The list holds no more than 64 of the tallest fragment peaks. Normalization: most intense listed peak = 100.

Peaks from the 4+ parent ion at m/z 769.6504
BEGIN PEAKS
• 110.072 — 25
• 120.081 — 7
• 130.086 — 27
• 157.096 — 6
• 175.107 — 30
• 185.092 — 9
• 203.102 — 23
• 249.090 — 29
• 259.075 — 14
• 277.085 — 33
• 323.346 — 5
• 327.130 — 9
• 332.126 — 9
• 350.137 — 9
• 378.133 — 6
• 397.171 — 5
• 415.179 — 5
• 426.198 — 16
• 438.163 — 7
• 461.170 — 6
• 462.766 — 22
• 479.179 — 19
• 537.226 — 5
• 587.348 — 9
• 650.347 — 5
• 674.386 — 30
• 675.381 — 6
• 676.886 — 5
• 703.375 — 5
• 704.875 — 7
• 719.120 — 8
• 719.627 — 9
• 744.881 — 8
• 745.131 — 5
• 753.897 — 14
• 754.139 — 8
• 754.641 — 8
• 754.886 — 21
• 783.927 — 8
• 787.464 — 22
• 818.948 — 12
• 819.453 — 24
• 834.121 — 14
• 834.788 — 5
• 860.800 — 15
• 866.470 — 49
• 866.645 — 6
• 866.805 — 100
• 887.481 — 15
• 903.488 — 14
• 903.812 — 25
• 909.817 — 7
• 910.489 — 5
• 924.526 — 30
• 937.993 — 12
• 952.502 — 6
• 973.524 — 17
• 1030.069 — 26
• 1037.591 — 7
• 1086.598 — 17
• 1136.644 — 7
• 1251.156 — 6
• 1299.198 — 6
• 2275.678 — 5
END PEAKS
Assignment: TTM(ox)EPNDVILATHASVDNLLHLSGLLER
Estimated probability: 0.99
Alternative assignments: none in contention
Calculated mass: 3074.5706 Da | Precursor error: +0.6 ppm | Backbone bonds with an ion: 14 of 27 | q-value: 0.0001 | Taxon: Macaca mulatta
Explained peaks:
110.072 → immonium H
175.107 → a2+
185.092 → b2-H2O+
203.102 → b2+
249.090 → int(TM(ox))
259.075 → int(M(ox)E-H2O)
277.085 → int(M(ox)E)
327.130 → int(PND)
332.126 → b3-H2O+
350.137 → b3+
378.133 → int(TM(ox)E)
415.179 → b4-CH4SO+
426.198 → int(PNDV)
461.170 → b4-H2O+
462.766 → y8++
479.179 → b4+
587.348 → y5+
674.386 → y6+
719.120 → y26++++
787.464 → y7+
818.948 → y15++
819.453 → y15++ isotope
834.121 → y23+++
866.470 → y24+++
866.805 → y24+++ isotope
887.481 → y16++
924.526 → y8+
937.993 → y17++
973.524 → y18++
1030.069 → y19++
1086.598 → y20++
1299.198 → y24++

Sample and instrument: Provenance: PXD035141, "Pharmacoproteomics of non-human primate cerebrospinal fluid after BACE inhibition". Species sampled: Macaca mulatta. Proteolysis: trypsin. For these measurements the instrument was Q Exactive and fragmentation was done by HCD.